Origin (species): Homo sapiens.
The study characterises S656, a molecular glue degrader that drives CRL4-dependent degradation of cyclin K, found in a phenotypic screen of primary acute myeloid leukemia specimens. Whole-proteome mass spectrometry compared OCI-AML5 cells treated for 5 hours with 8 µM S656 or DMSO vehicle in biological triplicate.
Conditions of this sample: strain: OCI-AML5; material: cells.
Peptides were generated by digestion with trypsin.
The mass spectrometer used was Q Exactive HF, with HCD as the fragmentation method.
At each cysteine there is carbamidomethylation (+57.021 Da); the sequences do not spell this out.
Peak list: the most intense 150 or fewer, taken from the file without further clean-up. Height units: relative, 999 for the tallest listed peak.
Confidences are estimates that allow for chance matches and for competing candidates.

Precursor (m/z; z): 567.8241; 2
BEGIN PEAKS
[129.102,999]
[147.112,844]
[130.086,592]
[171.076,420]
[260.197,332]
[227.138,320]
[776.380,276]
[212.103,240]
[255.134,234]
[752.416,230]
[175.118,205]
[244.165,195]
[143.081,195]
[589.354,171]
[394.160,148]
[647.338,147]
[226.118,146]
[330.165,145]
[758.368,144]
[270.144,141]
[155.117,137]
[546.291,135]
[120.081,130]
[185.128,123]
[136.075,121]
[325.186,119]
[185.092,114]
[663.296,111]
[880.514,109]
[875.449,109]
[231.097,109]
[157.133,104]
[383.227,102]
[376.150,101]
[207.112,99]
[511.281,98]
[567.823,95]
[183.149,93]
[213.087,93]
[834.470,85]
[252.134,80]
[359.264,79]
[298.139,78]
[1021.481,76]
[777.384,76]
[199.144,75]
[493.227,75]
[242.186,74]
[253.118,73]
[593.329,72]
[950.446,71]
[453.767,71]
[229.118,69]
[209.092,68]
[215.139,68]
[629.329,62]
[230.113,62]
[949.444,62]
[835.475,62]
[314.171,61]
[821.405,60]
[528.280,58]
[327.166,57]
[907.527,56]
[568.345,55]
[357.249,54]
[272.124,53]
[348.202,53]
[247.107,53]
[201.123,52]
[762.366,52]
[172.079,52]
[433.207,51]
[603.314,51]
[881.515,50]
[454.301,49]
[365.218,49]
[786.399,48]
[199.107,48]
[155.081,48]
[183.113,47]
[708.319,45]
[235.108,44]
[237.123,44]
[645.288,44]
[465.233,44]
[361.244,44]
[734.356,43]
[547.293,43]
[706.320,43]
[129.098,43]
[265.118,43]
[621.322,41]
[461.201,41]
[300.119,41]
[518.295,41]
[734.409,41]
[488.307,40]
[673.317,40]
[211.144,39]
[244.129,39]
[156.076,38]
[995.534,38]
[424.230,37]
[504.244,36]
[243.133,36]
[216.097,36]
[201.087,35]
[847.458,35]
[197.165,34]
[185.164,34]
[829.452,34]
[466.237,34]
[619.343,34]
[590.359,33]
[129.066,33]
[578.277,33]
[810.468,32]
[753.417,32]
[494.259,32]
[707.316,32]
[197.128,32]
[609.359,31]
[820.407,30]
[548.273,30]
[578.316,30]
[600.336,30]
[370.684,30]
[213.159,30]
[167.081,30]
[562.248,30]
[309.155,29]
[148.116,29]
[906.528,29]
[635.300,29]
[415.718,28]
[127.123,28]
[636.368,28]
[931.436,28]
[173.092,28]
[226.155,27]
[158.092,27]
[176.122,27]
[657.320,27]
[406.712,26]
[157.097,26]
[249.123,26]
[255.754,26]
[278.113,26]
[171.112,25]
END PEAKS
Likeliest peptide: (+26)-IDKYTEVLK (0.85)
Modified residues: an acetaldehyde adduct on the N-terminus
Monoisotopic mass: 1133.6332 Da
From protein: Large ribosomal subunit protein uL13 (RPL13A, P40429)
Position in protein: 189-197
Species: Homo sapiens
Order not shown by the fragments: none
Fragment assignments: y1-H2O at 129.102; y1 at 147.112; y1-NH3 at 130.086; y2 at 260.197; a2 at 227.138; b6 at 776.380; b2 at 255.134; y6 at 752.416; y5 at 589.354; internal YTE at 394.160; b5 at 647.338; internal TEV at 330.165; b6-H2O at 758.368; b4 at 546.291; imm. Y at 136.075; y7 at 880.514; b7 at 875.449; b3 at 383.227; internal YTE-H2O at 376.150; parent^2 at 567.823; y3 at 359.264; b6 M+1 at 777.384; internal YTEV at 493.227; y2-H2O at 242.186; b5-H2O at 629.329; b4-H2O at 528.280; y7 M+1 at 881.515; b3-H2O at 365.218; b2-H2O at 237.123; b4 M+1 at 547.293; a4 at 518.295; y6-H2O at 734.409; y4 at 488.307; y8 at 995.534; a7 at 847.458; a5 at 619.343; y5 M+1 at 590.359; y6 M+1 at 753.417; y1 M+1 at 148.116